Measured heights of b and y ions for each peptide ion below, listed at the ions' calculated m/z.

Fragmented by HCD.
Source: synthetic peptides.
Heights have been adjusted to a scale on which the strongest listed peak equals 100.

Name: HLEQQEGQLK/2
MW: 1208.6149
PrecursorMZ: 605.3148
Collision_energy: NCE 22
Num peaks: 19
147.113 13 y(1)
251.150 100 b(2)
260.197 11 y(2)
380.193 12 b(3)
388.255 2 y(3)
445.277 18 y(4)
475.720 6 b(8)^2
508.251 6 b(4)
532.262 6 b(9)^2
536.785 10 y(9)^2
574.320 6 y(5)
636.310 6 b(5)
702.378 8 y(6)
765.353 15 b(6)
830.437 17 y(7)
950.433 15 b(8)
959.479 96 y(8)
1063.517 15 b(9)
1072.563 27 y(9)

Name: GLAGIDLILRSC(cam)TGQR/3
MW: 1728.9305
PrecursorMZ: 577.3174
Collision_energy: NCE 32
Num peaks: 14
171.113 20 b(2)
175.119 3 y(1)
242.150 5 b(3)
299.171 5 b(4)
412.255 1 b(5)
432.709 2 y(7)^2
489.251 6 y(8)^2
545.793 9 y(9)^2
602.335 24 y(10)^2
659.848 52 y(11)^2
708.309 2 y(6)
716.390 14 y(12)^2
744.901 68 y(13)^2
780.420 100 y(14)^2

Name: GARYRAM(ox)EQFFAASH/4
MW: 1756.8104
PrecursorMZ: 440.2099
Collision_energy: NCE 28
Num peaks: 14
156.077 51 y(1)
193.095 3 y(4)^2
243.109 29 y(2)
266.629 4 y(5)^2
314.146 23 y(3)
360.507 3 b(9)^3
385.183 63 y(4)
411.706 7 b(7)^2
476.227 25 b(8)^2
532.251 20 y(5)
540.256 100 b(9)^2
613.790 69 b(10)^2
679.320 3 y(6)
687.325 8 b(11)^2

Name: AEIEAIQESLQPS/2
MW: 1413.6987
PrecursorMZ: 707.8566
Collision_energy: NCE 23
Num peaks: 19
106.050 2 y(1)
201.087 3 b(2)
203.103 100 y(2)
314.171 4 b(3)
331.161 4 y(3)
443.214 4 b(4)
514.251 16 b(5)
531.277 1 y(5)
627.335 17 b(6)
660.320 3 y(6)
755.393 5 b(7)
788.378 11 y(7)
884.436 9 b(8)
901.463 13 y(8)
971.468 5 b(9)
972.500 3 y(9)
1084.552 4 b(10)
1212.611 11 b(11)
1214.626 3 y(11)

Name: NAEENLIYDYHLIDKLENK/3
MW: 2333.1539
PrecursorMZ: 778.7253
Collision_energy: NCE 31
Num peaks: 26
147.113 34 y(1)
186.087 100 b(2)
261.156 56 y(2)
315.130 62 b(3)
390.198 19 y(3)
444.173 15 b(4)
503.282 24 y(4)
555.319 12 y(9)^2
558.215 8 b(5)
631.377 48 y(5)
636.851 34 y(10)^2
671.299 17 b(6)
694.364 27 y(11)^2
746.404 33 y(6)
775.896 94 y(12)^2
832.438 87 y(13)^2
859.488 39 y(7)
888.980 31 y(14)^2
946.002 36 y(15)^2
972.572 40 y(8)
1010.523 39 y(16)^2
1075.044 33 y(17)^2
1109.631 24 y(9)
1272.695 23 y(10)
1387.722 28 y(11)
1550.785 50 y(12)

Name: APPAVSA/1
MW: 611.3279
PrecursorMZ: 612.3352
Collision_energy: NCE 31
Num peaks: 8
169.097 73 b(2)
266.150 46 b(3)
276.155 10 y(3)
337.187 81 b(4)
436.255 100 b(5)
444.245 36 y(5)
523.287 13 b(6)
541.298 59 y(6)

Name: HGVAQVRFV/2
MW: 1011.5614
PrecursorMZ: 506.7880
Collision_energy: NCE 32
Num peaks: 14
195.088 43 b(2)
265.155 2 y(2)
294.156 14 b(3)
365.193 5 b(4)
374.714 8 b(7)^2
421.256 3 y(3)
448.248 3 b(8)^2
493.252 5 b(5)
520.324 5 y(4)
592.320 2 b(6)
648.383 8 y(5)
719.420 41 y(6)
818.488 33 y(7)
875.510 100 y(8)

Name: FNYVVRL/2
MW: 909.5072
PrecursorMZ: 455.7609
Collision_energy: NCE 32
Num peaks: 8
132.102 1 y(1)
262.119 48 b(2)
288.203 14 y(2)
387.271 75 y(3)
425.182 5 b(3)
486.340 57 y(4)
649.403 100 y(5)
763.446 44 y(6)